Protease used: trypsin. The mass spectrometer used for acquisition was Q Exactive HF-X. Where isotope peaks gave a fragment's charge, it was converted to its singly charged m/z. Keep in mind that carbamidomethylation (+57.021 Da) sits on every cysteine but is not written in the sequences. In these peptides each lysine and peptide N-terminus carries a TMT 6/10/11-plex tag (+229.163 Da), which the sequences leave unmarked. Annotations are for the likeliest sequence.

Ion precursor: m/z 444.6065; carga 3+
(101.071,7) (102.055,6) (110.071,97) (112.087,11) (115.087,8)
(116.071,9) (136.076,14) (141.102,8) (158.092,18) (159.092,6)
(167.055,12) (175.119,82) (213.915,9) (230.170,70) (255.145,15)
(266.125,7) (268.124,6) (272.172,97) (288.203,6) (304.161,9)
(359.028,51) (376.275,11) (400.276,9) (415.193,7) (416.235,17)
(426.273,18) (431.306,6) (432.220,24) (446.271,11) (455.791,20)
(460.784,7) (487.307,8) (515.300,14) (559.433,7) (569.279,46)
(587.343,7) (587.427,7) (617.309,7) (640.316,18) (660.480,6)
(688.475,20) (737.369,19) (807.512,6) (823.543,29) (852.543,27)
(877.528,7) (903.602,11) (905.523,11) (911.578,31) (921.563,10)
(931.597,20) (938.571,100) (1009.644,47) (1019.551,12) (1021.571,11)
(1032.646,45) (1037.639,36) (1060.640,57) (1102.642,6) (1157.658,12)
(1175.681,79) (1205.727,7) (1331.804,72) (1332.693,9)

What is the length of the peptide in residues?
Residue count: 8.

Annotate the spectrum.
175.12: y1 +R | 272.17: y2 +P | 400.28: b2 +GI | 487.31: b3 +S | 931.60: b5 +SK | 1060.64: b6 +E | 158.09: y1-17 | 255.15: y2-17 | 903.60: a5 | 1032.65: a6 | 1331.80: p | 102.06: E immonium | 112.09: R-17 immonium | 230.17: intact tag

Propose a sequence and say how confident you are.
GISSKEPR [high]